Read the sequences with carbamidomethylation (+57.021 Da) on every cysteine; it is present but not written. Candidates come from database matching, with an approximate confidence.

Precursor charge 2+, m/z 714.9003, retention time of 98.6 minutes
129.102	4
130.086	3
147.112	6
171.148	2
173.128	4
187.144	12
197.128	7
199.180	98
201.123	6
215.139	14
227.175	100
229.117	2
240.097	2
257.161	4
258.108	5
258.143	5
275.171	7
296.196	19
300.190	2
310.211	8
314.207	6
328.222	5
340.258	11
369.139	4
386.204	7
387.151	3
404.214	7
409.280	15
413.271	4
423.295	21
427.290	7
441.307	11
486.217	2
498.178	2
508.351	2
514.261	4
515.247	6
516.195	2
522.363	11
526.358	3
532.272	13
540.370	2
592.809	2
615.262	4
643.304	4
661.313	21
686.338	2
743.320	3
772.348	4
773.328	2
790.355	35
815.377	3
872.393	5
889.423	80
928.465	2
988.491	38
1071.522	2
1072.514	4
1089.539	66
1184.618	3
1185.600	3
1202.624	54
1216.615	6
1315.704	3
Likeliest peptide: IIITVVEEQEQK
Est. probability: 99%
Also possible: -
Modifications: none
Molecular formula: C63H109N15O22
Calculated monoisotopic mass: 1427.7872 Da
Error: -0.8 ppm
Explained intensity: 94%
Cleavages seen: 11 of 11
From protein: Plectin (PLEC, Q15149)
Order not shown by the fragments: none
Peak annotations: b2 227.175; a2 199.180; y7 889.423; y9 1089.539; y10 1202.624; y8 988.491; y6 790.355; b4-H2O 423.295; y5 661.313; ITV-H2O internal 296.196; IT internal 215.139; y4 532.272; IT-CO internal 187.144; b3 340.258; b5-H2O 522.363; b4 441.307; IIT-H2O internal 310.211; y3-H2O 386.204; y2 275.171; IT-H2O internal 197.128; y3 404.214; IITV internal 427.290; y4-NH3 515.247; TV internal 201.123; y1 147.112; ITV internal 314.207; EQ internal 258.108; IIT internal 328.222; y2-NH3 258.143; y7-NH3 872.393; TV-CO internal 173.128; y9-NH3 1072.514; y2-H2O 257.161; y5-H2O 643.304; y6-H2O 772.348; y4-H2O 514.261; y1-H2O 129.102; EEQ-H2O internal 369.139; EEQ internal 387.151; y11 1315.704; y10-NH3 1185.600; y1-NH3 130.086; y10-H2O 1184.618; b5 540.370; y10-H2O 2+ 592.809; VEEQ internal 486.217; y6-NH3 773.328; TVV internal 300.190; y9-H2O 1071.522; EEQE internal 516.195; VE internal 229.117; EQ-H2O internal 240.097

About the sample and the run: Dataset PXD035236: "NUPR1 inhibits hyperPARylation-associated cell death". The sample material stems from Homo sapiens. Recorded for this sample: strain: MiaPaCa-2; material: cell lysate immunoprecipitate; genotype: Flag-NUPR1 overexpression; treatment: control (complete DMEM); time: 24 h; extract: anti-Flag immunoprecipitation. Enzyme used for proteolysis: trypsin. The mass spectrometer used was Q Exactive Plus, with HCD as the fragmentation method.